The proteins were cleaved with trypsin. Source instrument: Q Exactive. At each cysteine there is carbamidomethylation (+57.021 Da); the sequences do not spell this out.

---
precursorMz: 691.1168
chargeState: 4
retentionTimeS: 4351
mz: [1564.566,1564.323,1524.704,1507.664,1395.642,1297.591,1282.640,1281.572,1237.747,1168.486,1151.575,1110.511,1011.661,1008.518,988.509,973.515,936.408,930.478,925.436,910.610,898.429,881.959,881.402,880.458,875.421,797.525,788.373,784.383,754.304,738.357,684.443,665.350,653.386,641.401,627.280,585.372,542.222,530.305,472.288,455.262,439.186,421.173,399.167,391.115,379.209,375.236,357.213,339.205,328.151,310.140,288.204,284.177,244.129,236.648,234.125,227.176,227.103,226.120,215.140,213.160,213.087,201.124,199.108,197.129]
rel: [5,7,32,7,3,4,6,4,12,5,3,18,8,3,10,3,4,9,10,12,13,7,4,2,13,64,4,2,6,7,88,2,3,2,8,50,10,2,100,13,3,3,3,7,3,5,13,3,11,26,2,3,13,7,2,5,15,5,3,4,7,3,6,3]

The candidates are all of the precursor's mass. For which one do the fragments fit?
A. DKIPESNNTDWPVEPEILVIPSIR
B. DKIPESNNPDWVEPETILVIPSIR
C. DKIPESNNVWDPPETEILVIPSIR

Select B (DKIPESNNPDWVEPETILVIPSIR). Tally of matched b and y ions: 12 for A, 17 for B and 13 for C.

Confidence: near certain, 99%
Fragment matches: 288.204 = y_2+, 375.236 = y_3+, 472.288 = y_4+, 236.648 = y_4++, 585.372 = y_5+, 684.443 = y_6+, 797.525 = y_7+, 910.610 = y_8+, 1011.661 = y_9+, 1237.747 = y_11+, 244.129 = b_2+, 357.213 = b_3+, 784.383 = b_7+, 898.429 = b_8+, 1110.511 = b_10+, 1395.642 = b_12+, 1524.704 = b_13+, 455.262 = y_4-NH3+, 226.120 = b_2-H2O+, 227.103 = b_2-NH3+, 339.205 = b_3-H2O+, 881.402 = b_8-NH3+, 1507.664 = b_13-NH3+, 197.129 = int(TI-H2O), 201.124 = int(SI), 213.087 = int(PD), 213.160 = int(LV), 215.140 = int(TI), 227.176 = int(IL), 310.140 = int(PET-H2O), 328.151 = int(PET), 399.167 = int(PDW), 542.222 = int(PESNN), 627.280 = int(PDWVE), 653.386 = int(PETILV)